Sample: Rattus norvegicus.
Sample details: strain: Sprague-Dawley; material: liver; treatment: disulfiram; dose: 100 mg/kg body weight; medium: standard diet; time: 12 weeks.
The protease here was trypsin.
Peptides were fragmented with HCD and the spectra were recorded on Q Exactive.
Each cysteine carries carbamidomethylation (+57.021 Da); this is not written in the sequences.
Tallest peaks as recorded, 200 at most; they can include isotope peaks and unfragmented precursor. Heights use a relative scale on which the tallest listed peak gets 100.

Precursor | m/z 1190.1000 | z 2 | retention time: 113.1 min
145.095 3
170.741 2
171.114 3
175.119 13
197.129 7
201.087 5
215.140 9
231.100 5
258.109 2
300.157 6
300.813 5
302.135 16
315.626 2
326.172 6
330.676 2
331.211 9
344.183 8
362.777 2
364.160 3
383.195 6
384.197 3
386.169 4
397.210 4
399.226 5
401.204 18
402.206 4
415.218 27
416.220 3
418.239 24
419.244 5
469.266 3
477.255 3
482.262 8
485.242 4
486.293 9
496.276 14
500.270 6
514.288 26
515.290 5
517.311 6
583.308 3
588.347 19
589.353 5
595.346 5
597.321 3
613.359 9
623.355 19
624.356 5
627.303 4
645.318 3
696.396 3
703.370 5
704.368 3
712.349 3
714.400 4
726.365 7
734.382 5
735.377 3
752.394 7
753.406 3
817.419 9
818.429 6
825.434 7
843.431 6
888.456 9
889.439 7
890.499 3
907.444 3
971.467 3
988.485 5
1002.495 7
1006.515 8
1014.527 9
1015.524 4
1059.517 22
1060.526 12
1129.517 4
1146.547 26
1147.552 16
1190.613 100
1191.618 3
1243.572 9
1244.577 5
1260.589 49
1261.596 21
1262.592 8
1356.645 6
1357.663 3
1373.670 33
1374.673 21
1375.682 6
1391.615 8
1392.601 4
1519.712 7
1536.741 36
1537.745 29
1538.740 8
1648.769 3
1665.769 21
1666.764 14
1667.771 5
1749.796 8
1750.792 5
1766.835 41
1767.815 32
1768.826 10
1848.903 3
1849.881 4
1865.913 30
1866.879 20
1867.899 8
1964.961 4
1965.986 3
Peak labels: 171.11 int. AV, 175.12 y1, 197.13 b2-H2O, 201.09 int. EA, 215.14 b2, 231.10 int. TE, 300.16 int. EAV, 302.14 int. TEA, 326.17 b3-H2O, 331.21 y3, 344.18 b3, 397.21 b4-H2O, 399.23 int. EAVV, 401.20 int. TEAV, 402.21 int. TEAV+i, 415.22 b4, 416.22 b4+i, 418.24 y4, 419.24 y4+i, 486.29 a5, 496.28 b5-H2O, 514.29 b5, 515.29 b5+i, 517.31 y5, 588.35 y6, 589.35 y6+i, 595.35 b6-H2O, 613.36 b6, 696.40 b7-H2O, 703.37 y7, 704.37 y7+i, 714.40 b7, 817.42 y8, 818.43 y8+i, 825.43 b8-H2O, 843.43 b8, 888.46 y9, 988.49 b9-H2O, 1002.50 y10, 1006.52 b9, 1059.52 y11, 1060.53 y11+i, 1129.52 y12-NH3, 1146.55 y12, 1147.55 y12+i, 1243.57 y13-NH3, 1244.58 y13-NH3+i, 1260.59 y13, 1261.60 y13+i, 1262.59 y13+2i, 1356.65 y14-NH3, 1373.67 y14, 1374.67 y14+i, 1375.68 y14+2i, 1519.71 y15-NH3, 1536.74 y15, 1537.75 y15+i, 1538.74 y15+2i, 1648.77 y16-NH3, 1665.77 y16, 1666.76 y16+i, 1667.77 y16+2i, 1749.80 y17-NH3, 1750.79 y17-NH3+i, 1766.84 y17, 1848.90 y18-NH3, 1865.91 y18, 1964.96 y19
Best hit: LTEAVVTEYLNSGNANDAVSGVR (0.90)
Mods: none
Calculated mass: 2378.1714 Da
Intensity explained: 70%
Precursor neutral mass: 2378.185 Da
Residues the ladder does not order: L1-T2, G21-V22